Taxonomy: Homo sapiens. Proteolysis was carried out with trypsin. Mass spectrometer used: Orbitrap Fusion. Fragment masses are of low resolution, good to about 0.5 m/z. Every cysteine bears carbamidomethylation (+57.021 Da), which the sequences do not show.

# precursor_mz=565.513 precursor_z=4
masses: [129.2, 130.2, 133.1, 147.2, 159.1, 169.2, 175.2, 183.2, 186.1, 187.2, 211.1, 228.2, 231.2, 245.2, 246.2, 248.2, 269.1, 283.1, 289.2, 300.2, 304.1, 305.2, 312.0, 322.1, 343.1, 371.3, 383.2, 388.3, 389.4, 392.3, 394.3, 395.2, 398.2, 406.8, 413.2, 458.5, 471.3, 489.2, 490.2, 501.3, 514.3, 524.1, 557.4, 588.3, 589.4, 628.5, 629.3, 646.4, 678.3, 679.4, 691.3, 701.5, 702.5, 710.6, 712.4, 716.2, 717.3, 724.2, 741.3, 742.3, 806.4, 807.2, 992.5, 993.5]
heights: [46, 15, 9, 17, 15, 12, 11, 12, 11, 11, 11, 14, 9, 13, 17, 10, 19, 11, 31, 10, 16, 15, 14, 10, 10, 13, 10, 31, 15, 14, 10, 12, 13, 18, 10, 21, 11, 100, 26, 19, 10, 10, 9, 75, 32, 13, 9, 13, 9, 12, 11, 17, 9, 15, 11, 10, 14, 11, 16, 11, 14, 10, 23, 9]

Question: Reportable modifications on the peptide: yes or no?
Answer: Negative.

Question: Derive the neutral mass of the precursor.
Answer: 2258.023 Da, calculated as (m/z − 1.00728) × 4.

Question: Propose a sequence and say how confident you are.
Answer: LNMHMNVQNGKWDSDPSGTK
Confidence: 99%

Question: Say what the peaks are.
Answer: y1 147.2, y2 248.2, y3 305.2, y4 392.3, y5 489.2, y5^2+ 245.2, y7 691.3, y8 806.4, y9 992.5, y12^2+ 646.4, y13^2+ 710.6, b2 228.2, b6 741.3, b6^2+ 371.3, y1-H2O 129.2, y2-NH3 231.2, y5-H2O 471.3, b2-NH3 211.1, imm. W 159.1, y5 isotope 490.2, y9 isotope 993.5

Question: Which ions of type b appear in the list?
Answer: b2 and b6.